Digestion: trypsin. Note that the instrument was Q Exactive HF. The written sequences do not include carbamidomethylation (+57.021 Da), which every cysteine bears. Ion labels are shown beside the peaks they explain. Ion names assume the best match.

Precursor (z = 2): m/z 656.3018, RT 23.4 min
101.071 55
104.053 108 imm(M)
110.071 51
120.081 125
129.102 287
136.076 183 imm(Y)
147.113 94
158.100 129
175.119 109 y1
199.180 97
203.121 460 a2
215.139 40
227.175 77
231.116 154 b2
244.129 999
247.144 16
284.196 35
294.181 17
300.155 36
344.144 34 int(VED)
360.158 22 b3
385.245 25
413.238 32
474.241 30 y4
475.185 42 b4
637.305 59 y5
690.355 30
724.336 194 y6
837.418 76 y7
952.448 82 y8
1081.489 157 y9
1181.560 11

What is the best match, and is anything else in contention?
MVEDISYNNAR
Confidence: high

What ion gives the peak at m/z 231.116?
At m/z 231.116 the ion is b2, which denotes the first 2 residues (MV), charge 1+.

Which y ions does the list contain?
y1, y4, y5, y6, y7, y8 and y9.